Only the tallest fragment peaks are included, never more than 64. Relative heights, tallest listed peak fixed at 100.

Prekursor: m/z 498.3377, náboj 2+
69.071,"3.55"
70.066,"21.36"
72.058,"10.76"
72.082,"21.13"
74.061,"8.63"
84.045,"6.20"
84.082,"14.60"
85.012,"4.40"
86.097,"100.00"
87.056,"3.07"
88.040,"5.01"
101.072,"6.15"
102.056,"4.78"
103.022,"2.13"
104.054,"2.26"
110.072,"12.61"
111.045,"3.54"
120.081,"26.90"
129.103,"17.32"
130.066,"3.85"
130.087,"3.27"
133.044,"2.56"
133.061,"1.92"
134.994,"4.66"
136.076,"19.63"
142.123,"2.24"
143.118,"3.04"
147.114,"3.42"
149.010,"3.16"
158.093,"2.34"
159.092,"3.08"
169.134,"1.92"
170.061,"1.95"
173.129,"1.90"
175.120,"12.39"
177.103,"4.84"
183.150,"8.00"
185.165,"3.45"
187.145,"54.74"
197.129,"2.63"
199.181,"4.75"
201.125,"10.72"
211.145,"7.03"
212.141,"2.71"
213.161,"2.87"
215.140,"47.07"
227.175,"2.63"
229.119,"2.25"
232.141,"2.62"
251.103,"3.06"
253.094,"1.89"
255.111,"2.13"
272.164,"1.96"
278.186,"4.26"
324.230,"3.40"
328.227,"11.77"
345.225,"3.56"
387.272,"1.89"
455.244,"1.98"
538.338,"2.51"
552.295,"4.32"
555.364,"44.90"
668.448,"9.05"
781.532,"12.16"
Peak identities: 175.120 [y1 +R] | 232.141 [y2 +G] | 345.225 [y3 +L] | 555.364 [y5 +PI] | 278.186 [y5^2+] | 668.448 [y6 +L] | 781.532 [y7 +L] | 215.140 [b2 +TL] | 328.227 [b3 +L] | 158.093 [y1-NH3] | 538.338 [y5-NH3] | 197.129 [b2-H2O] | 74.061 [a1] | 187.145 [a2] | 183.150 [internal-LP-CO] | 199.181 [internal-LL-CO] | 211.145 [internal-LP] | 227.175 [internal-LL] | 324.230 [internal-LLP] | 70.066 [Imm-P] | 86.097 [Imm-L/I]
ID: TLLLPILGR - secure, 99%
Elemental formula: C47H86N12O11; Monoisotopic mass: 994.6539 Da; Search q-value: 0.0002; Protein: Valine--tRNA ligase (valS, Q1Q5P9); Location: 275-283; Measured neutral mass: 994.661 Da

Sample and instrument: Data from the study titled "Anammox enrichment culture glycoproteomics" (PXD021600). The study covers Candidatus Kuenenia stuttgartensis and Candidatus Brocadia sapporoensis. Conditions of this sample: material: enrichment culture biomass. Peptides were produced with trypsin as the protease. Instrument used: Q Exactive. Fragmentation used: HCD.